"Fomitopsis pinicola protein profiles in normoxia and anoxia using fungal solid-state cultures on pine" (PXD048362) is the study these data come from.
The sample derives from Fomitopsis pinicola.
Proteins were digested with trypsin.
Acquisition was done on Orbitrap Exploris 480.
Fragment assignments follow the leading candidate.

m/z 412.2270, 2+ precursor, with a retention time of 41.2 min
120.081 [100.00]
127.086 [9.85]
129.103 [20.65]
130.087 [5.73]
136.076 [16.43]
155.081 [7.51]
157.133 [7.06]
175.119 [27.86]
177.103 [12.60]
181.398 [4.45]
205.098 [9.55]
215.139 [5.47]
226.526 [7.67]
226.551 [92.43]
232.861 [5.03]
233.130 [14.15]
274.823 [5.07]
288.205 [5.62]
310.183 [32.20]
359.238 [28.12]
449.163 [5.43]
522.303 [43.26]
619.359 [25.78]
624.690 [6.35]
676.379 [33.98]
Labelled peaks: 175.119 y1+ +R | 288.205 y2+ +I | 359.238 y3+ +A | 522.303 y4+ +Y | 619.359 y5+ +P | 310.183 y5++ | 676.379 y6+ +G | 205.098 b2+ +FG | 177.103 a2+ | 127.086 GP-CO internal | 155.081 GP internal | 120.081 imm F | 136.076 imm Y
Match: FGPYAIR
Certainty: 0.99
PTMs: none
Elemental formula: C40H58N10O9
Precursor error: +0.8 ppm
Observed mass: 822.439 Da
Stretches of unproven order: none